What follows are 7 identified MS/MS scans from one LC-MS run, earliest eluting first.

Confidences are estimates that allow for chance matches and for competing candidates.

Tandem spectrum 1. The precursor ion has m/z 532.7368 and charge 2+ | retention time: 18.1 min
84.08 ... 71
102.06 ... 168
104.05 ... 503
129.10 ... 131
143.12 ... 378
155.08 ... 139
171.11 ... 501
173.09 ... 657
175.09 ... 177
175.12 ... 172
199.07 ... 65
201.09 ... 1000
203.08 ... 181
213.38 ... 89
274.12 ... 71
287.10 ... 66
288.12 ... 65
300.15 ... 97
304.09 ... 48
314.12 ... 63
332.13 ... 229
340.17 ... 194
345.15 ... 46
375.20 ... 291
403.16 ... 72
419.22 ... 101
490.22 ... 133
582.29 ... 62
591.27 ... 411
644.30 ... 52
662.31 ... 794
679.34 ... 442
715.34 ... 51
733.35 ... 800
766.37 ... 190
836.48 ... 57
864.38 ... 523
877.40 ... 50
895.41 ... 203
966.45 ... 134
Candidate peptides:
1. AEMAATDAER, 99%
Annotation:
84.08 ... 71 (?)
102.06 ... 168 (imm. E)
104.05 ... 503 (imm. M)
129.10 ... 131 (?)
143.12 ... 378 (?)
155.08 ... 139 (?)
171.11 ... 501 (?)
173.09 ... 657 (a2)
175.09 ... 177 (int MA-CO)
175.12 ... 172 (y1)
199.07 ... 65 (?)
201.09 ... 1000 (b2)
203.08 ... 181 (int MA)
213.38 ... 89 (?)
274.12 ... 71 (int MAA)
287.10 ... 66 (?)
288.12 ... 65 (int ATD)
300.15 ... 97 (?)
304.09 ... 48 (?)
314.12 ... 63 (b3-H2O)
332.13 ... 229 (b3)
340.17 ... 194 (?)
345.15 ... 46 (?)
375.20 ... 291 (y3)
403.16 ... 72 (b4)
419.22 ... 101 (?)
490.22 ... 133 (y4)
582.29 ... 62 (?)
591.27 ... 411 (y5)
644.30 ... 52 (y6-H2O)
662.31 ... 794 (y6)
679.34 ... 442 (?)
715.34 ... 51 (y7-H2O)
733.35 ... 800 (y7)
766.37 ... 190 (?)
836.48 ... 57 (?)
864.38 ... 523 (y8)
877.40 ... 50 (?)
895.41 ... 203 (?)
966.45 ... 134 (?)

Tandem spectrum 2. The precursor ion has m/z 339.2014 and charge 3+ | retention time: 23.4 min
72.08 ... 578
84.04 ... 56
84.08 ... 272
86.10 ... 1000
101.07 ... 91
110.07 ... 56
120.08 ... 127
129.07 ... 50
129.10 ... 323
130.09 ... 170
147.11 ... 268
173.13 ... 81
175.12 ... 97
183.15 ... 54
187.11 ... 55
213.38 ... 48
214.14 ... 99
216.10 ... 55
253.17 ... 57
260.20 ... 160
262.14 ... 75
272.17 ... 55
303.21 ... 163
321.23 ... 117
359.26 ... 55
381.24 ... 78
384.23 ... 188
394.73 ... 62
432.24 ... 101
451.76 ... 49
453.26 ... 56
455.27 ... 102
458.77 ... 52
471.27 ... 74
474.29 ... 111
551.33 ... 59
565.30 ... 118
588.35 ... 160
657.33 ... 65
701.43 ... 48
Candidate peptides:
1. IRNASDVLK, 99%
Annotation:
72.08 ... 578 (imm. V)
84.04 ... 56 (?)
84.08 ... 272 (imm. K-NH3)
86.10 ... 1000 (imm. L/I)
101.07 ... 91 (?)
110.07 ... 56 (?)
120.08 ... 127 (?)
129.07 ... 50 (?)
129.10 ... 323 (y1-H2O)
130.09 ... 170 (y1-NH3)
147.11 ... 268 (y1)
173.13 ... 81 (?)
175.12 ... 97 (?)
183.15 ... 54 (?)
187.11 ... 55 (?)
213.38 ... 48 (?)
214.14 ... 99 (?)
216.10 ... 55 (?)
253.17 ... 57 (b2-NH3)
260.20 ... 160 (y2)
262.14 ... 75 (?)
272.17 ... 55 (?)
303.21 ... 163 (?)
321.23 ... 117 (?)
359.26 ... 55 (y3)
381.24 ... 78 (?)
384.23 ... 188 (b3)
394.73 ... 62 (?)
432.24 ... 101 (?)
451.76 ... 49 (y8(2+))
453.26 ... 56 (?)
455.27 ... 102 (b4)
458.77 ... 52 (?)
471.27 ... 74 (?)
474.29 ... 111 (y4)
551.33 ... 59 (?)
565.30 ... 118 (?)
588.35 ... 160 (?)
657.33 ... 65 (b6)
701.43 ... 48 (?)

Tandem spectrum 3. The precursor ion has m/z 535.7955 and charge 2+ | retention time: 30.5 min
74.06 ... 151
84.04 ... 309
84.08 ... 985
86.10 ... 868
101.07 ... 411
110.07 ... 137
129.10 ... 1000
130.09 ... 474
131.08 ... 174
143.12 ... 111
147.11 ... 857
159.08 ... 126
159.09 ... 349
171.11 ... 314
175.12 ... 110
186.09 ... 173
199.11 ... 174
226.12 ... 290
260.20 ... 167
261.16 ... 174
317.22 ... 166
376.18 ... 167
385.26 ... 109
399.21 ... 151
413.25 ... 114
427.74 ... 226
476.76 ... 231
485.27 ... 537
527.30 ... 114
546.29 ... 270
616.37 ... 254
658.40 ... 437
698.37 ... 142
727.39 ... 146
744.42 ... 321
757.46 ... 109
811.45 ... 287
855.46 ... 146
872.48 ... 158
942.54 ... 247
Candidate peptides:
1. TPQQALDAVK, 99%
Annotation:
74.06 ... 151 (a1)
84.04 ... 309 (imm. Q-NH3)
84.08 ... 985 (imm. K-NH3)
86.10 ... 868 (imm. L/I)
101.07 ... 411 (imm. Q)
110.07 ... 137 (?)
129.10 ... 1000 (y1-H2O)
130.09 ... 474 (y1-NH3)
131.08 ... 174 (?)
143.12 ... 111 (?)
147.11 ... 857 (y1)
159.08 ... 126 (?)
159.09 ... 349 (?)
171.11 ... 314 (a2)
175.12 ... 110 (?)
186.09 ... 173 (?)
199.11 ... 174 (b2)
226.12 ... 290 (int PQ)
260.20 ... 167 (?)
261.16 ... 174 (?)
317.22 ... 166 (y3)
376.18 ... 167 (?)
385.26 ... 109 (?)
399.21 ... 151 (?)
413.25 ... 114 (?)
427.74 ... 226 (y8-H2O(2+))
476.76 ... 231 (y9-NH3(2+))
485.27 ... 537 (y9(2+))
527.30 ... 114 (?)
546.29 ... 270 (?)
616.37 ... 254 (y6)
658.40 ... 437 (?)
698.37 ... 142 (?)
727.39 ... 146 (y7-NH3)
744.42 ... 321 (y7)
757.46 ... 109 (?)
811.45 ... 287 (?)
855.46 ... 146 (y8-NH3)
872.48 ... 158 (y8)
942.54 ... 247 (?)
Further peaks fit a co-eluting peptide: KGQVPMGLIK (2+, m/z 535.82): y2 260.20, b4 413.25, y6 658.40, b7 698.37, y7 757.46, b8 811.45, y9 942.54

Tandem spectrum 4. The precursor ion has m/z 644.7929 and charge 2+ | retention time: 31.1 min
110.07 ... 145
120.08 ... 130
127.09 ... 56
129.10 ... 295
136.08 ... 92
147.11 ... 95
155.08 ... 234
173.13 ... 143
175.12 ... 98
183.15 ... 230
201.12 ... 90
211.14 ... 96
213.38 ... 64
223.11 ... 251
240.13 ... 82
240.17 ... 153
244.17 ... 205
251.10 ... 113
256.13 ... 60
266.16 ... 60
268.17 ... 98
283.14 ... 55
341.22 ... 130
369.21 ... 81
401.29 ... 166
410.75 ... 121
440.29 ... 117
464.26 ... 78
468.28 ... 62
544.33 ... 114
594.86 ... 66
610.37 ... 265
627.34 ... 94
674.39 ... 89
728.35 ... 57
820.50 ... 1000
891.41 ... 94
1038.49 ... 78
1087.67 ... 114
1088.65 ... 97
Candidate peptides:
1. SYFYNMAHQK, 90%
Annotation:
110.07 ... 145 (imm. H)
120.08 ... 130 (imm. F)
127.09 ... 56 (?)
129.10 ... 295 (y1-H2O)
136.08 ... 92 (imm. Y)
147.11 ... 95 (y1)
155.08 ... 234 (?)
173.13 ... 143 (?)
175.12 ... 98 (?)
183.15 ... 230 (?)
201.12 ... 90 (?)
211.14 ... 96 (?)
213.38 ... 64 (?)
223.11 ... 251 (a2)
240.13 ... 82 (?)
240.17 ... 153 (?)
244.17 ... 205 (?)
251.10 ... 113 (b2)
256.13 ... 60 (?)
266.16 ... 60 (?)
268.17 ... 98 (?)
283.14 ... 55 (?)
341.22 ... 130 (?)
369.21 ... 81 (?)
401.29 ... 166 (?)
410.75 ... 121 (?)
440.29 ... 117 (?)
464.26 ... 78 (?)
468.28 ... 62 (?)
544.33 ... 114 (?)
594.86 ... 66 (?)
610.37 ... 265 (?)
627.34 ... 94 (?)
674.39 ... 89 (?)
728.35 ... 57 (y6)
820.50 ... 1000 (?)
891.41 ... 94 (y7)
1038.49 ... 78 (y8)
1087.67 ... 114 (?)
1088.65 ... 97 (?)

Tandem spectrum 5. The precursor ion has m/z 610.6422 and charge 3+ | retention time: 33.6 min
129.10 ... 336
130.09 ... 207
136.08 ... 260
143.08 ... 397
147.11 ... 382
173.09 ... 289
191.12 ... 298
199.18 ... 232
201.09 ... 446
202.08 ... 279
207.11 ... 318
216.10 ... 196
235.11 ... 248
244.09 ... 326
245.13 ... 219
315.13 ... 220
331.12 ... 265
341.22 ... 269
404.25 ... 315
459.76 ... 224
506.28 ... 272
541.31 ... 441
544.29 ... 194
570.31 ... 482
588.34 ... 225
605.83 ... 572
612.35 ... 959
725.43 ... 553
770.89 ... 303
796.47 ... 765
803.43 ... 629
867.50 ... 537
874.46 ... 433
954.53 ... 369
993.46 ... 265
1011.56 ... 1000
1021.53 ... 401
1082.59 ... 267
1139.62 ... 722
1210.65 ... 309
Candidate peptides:
1. AAFSNEAGAGSAAIAHSAVK, 99%
Annotation:
129.10 ... 336 (y1-H2O)
130.09 ... 207 (y1-NH3)
136.08 ... 260 (?)
143.08 ... 397 (b2)
147.11 ... 382 (y1)
173.09 ... 289 (int EA-CO)
191.12 ... 298 (?)
199.18 ... 232 (?)
201.09 ... 446 (int EA)
202.08 ... 279 (int SN)
207.11 ... 318 (int FS-CO)
216.10 ... 196 (int AGS)
235.11 ... 248 (int FS)
244.09 ... 326 (int NE)
245.13 ... 219 (?)
315.13 ... 220 (int NEA)
331.12 ... 265 (int SNE)
341.22 ... 269 (?)
404.25 ... 315 (y4)
459.76 ... 224 (?)
506.28 ... 272 (y11(2+))
541.31 ... 441 (y5)
544.29 ... 194 (?)
570.31 ... 482 (y13(2+))
588.34 ... 225 (?)
605.83 ... 572 (y14(2+))
612.35 ... 959 (y6)
725.43 ... 553 (y7)
770.89 ... 303 (y17(2+))
796.47 ... 765 (y8)
803.43 ... 629 (?)
867.50 ... 537 (y9)
874.46 ... 433 (?)
954.53 ... 369 (y10)
993.46 ... 265 (?)
1011.56 ... 1000 (y11)
1021.53 ... 401 (?)
1082.59 ... 267 (y12)
1139.62 ... 722 (y13)
1210.65 ... 309 (y14)

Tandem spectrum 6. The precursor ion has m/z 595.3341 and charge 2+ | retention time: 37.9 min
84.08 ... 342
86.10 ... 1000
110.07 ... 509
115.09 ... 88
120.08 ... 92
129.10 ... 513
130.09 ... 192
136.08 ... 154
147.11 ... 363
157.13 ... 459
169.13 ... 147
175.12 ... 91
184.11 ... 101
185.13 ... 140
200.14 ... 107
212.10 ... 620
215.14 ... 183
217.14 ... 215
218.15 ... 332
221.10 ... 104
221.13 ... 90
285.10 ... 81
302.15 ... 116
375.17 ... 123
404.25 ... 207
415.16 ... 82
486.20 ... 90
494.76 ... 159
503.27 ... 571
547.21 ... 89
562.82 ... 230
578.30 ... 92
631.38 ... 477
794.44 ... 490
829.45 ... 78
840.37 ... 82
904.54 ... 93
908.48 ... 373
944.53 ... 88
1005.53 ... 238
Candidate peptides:
1. ALPNYGAVSVAK, 99%
Annotation:
84.08 ... 342 (imm. K-NH3)
86.10 ... 1000 (imm. L/I)
110.07 ... 509 (?)
115.09 ... 88 (?)
120.08 ... 92 (?)
129.10 ... 513 (y1-H2O)
130.09 ... 192 (y1-NH3)
136.08 ... 154 (imm. Y)
147.11 ... 363 (y1)
157.13 ... 459 (a2)
169.13 ... 147 (?)
175.12 ... 91 (?)
184.11 ... 101 (int PN-CO)
185.13 ... 140 (b2)
200.14 ... 107 (y2-H2O)
212.10 ... 620 (int PN)
215.14 ... 183 (?)
217.14 ... 215 (?)
218.15 ... 332 (y2)
221.10 ... 104 (?)
221.13 ... 90 (?)
285.10 ... 81 (?)
302.15 ... 116 (?)
375.17 ... 123 (int PNY)
404.25 ... 207 (y4)
415.16 ... 82 (?)
486.20 ... 90 (?)
494.76 ... 159 (y10-NH3(2+))
503.27 ... 571 (y10(2+))
547.21 ... 89 (?)
562.82 ... 230 (?)
578.30 ... 92 (?)
631.38 ... 477 (y7)
794.44 ... 490 (y8)
829.45 ... 78 (?)
840.37 ... 82 (?)
904.54 ... 93 (?)
908.48 ... 373 (y9)
944.53 ... 88 (?)
1005.53 ... 238 (y10)

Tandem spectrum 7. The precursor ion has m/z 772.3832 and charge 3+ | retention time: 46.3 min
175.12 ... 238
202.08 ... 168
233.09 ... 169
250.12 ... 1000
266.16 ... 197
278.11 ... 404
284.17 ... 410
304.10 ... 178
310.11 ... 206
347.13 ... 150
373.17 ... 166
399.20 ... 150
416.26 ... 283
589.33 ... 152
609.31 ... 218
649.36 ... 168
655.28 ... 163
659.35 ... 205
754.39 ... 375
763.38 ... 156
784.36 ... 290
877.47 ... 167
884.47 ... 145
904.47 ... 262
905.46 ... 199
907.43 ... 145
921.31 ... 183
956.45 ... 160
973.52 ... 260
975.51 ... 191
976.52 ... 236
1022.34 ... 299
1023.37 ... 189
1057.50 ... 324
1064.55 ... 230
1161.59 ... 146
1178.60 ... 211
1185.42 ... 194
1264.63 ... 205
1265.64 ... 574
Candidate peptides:
1. GDHSATLLAGHSYQEVFVQQK, 90%
Annotation:
175.12 ... 238 (?)
202.08 ... 168 (?)
233.09 ... 169 (?)
250.12 ... 1000 (?)
266.16 ... 197 (?)
278.11 ... 404 (?)
284.17 ... 410 (?)
304.10 ... 178 (?)
310.11 ... 206 (b3)
347.13 ... 150 (?)
373.17 ... 166 (?)
399.20 ... 150 (?)
416.26 ... 283 (?)
589.33 ... 152 (?)
609.31 ... 218 (?)
649.36 ... 168 (y5)
655.28 ... 163 (?)
659.35 ... 205 (?)
754.39 ... 375 (?)
763.38 ... 156 (?)
784.36 ... 290 (b15(2+))
877.47 ... 167 (y7)
884.47 ... 145 (?)
904.47 ... 262 (?)
905.46 ... 199 (b10-H2O)
907.43 ... 145 (b17(2+))
921.31 ... 183 (?)
956.45 ... 160 (?)
973.52 ... 260 (?)
975.51 ... 191 (?)
976.52 ... 236 (?)
1022.34 ... 299 (?)
1023.37 ... 189 (?)
1057.50 ... 324 (?)
1064.55 ... 230 (?)
1161.59 ... 146 (?)
1178.60 ... 211 (?)
1185.42 ... 194 (?)
1264.63 ... 205 (?)
1265.64 ... 574 (?)

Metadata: Species of origin: Maribacter sp. MAR_2009_72. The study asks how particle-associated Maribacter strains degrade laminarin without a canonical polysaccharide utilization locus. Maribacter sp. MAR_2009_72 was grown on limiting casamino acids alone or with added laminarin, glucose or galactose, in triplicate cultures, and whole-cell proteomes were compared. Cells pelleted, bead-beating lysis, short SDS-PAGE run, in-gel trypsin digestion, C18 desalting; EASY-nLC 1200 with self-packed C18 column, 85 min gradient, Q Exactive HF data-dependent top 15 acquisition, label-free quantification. Recorded for this sample: strain: MAR_2009_72 (DSM 29384); material: cells; medium: HaHa_100V with 0.3 g/L casamino acids; treatment: galactose; dose: 2 g/L; time: harvest at OD600 0.25. Digested with trypsin. The spectra come from Q Exactive HF, and fragmentation was by HCD.